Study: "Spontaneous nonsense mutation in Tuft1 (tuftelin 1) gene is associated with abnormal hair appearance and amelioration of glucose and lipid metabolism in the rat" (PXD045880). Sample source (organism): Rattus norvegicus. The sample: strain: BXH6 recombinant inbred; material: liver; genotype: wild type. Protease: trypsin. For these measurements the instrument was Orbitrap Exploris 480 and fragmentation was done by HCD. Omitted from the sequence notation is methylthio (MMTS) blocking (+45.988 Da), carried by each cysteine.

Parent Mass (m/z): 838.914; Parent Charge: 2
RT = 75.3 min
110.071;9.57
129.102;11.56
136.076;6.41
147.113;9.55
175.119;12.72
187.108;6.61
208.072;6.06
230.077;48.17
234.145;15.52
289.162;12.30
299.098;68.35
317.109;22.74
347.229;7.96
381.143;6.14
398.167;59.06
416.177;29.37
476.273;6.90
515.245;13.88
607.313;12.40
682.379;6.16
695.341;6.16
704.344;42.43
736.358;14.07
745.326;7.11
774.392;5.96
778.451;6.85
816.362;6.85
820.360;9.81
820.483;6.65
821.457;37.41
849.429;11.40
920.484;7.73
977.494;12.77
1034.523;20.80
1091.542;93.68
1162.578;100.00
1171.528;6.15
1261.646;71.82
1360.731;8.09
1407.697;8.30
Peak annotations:
| m/z | ion |
|---|---|
| 147.113 | y1+ |
| 234.145 | y2+ |
| 347.229 | y3+ |
| 476.273 | y4+ |
| 607.313 | y5+ |
| 736.358 | y6+ |
| 920.484 | y8+ |
| 977.494 | y9+ |
| 1034.523 | y10+ |
| 1091.542 | y11+ |
| 1162.578 | y12+ |
| 1261.646 | y13+ |
| 230.077 | b2+ |
| 317.109 | b3+ |
| 416.177 | b4+ |
| 515.245 | b5+ |
| 129.102 | y1-H2O+ |
| 299.098 | b3-H2O+ |
| 398.167 | b4-H2O+ |
| 187.108 | int(SV) |
What it could be:
1) NDSVVAGGGAIEMELSK (99%)
Chemical formula: C69H117N19O27S | Intensity explained: 74% | Backbone bonds with an ion: 14 of 16 | From protein: T-complex protein 1 subunit eta (Cct7, A0A8I6AR12) | Location: 402-418 | Organism: Rattus norvegicus | Neutral mass: 1675.813 Da | Residues whose order the peaks leave open: N1-D2, A10-I11